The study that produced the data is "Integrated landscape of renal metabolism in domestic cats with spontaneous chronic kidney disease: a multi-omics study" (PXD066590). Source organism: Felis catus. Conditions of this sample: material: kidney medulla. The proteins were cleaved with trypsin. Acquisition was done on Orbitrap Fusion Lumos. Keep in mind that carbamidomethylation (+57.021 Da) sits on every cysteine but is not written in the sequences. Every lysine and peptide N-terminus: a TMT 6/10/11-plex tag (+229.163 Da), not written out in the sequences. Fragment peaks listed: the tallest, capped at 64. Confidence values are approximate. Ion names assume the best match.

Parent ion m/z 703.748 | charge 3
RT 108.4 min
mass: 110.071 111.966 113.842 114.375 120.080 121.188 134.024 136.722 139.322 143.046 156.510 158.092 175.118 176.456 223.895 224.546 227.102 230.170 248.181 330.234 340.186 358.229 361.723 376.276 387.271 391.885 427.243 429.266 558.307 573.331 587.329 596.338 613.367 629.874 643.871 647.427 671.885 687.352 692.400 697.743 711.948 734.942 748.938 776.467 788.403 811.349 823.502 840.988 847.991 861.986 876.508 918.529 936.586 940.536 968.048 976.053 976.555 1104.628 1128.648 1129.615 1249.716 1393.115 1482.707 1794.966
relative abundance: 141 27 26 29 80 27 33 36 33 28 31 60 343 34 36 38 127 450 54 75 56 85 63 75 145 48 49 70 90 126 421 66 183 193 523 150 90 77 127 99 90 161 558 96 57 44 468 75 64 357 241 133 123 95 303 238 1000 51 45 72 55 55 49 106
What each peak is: 175.118: y1 +R | 387.271: y3 +LV | 613.367: y5 +PE | 823.502: y7 +PL | 936.586: y8 +L | 647.427: y9++ +K | 711.948: y10++ +E | 776.467: y11++ +E | 840.988: y12++ +E | 876.508: y13++ +A | 358.229: b1 +Q | 429.266: b2 +A | 558.307: b3 +E | 687.352: b4 +E | 587.329: b6++ +EK | 643.871: b7++ +L | 692.400: b8++ +P | 748.938: b9++ +L | 861.986: b11++ +PE | 918.529: b12++ +L | 158.092: y1-NH3 | 596.338: y5-NH3 | 330.234: a1 | 697.743: prec-H2O+++ | 227.102: int(PE) | 340.186: int(LPE) | 230.170: tag ion
Sequence: QAEEEKLPLPELVR
ID confidence: very high, 99%
Formula: C89[13C]8H163N21[15N]2O28
Intensity explained: 59%
Bonds covered: 12 of 13
Protein match: Triosephosphate isomerase (USP5, A0ABI7XRR2)
Location: 544-557
Taxon: Felis catus
Precursor neutral mass: 2108.222 Da
Stretches of unproven order: P10-E11